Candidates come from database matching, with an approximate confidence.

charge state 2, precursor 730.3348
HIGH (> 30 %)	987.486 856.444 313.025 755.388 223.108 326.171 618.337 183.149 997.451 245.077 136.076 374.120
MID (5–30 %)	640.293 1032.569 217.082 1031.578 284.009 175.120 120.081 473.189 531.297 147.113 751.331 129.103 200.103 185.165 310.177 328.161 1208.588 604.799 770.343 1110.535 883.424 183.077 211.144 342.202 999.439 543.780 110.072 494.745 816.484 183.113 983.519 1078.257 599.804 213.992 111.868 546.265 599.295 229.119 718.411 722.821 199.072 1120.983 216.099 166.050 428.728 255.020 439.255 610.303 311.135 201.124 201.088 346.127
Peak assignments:
175.12,y1+ +R
618.34,y5+
856.44,y7+ +TH
428.73,y7++
987.49,y8+ +M
543.78,y9++ +V
245.08,b2+ +N[+0.9840]E
374.12,b3+ +E
473.19,b4+ +V
599.30,y10-H2O++
217.08,a2+
346.13,a3+
110.07,imm H
Match: N[+0.9840]EEVMTHSGLWR
Confidence: near certain
PTMs: deamidation on N1
Chemical formula: C62H94N18O21S
Calculated monoisotopic mass: 1458.6562 Da
Backbone bonds with an ion: 6 of 11
Measured neutral mass: 1458.655 Da
Stretches of unproven order: N1-E2, T6-H7, S8-W11

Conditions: Taxon: Homo sapiens. Digest: trypsin. Ions fragmented via HCD.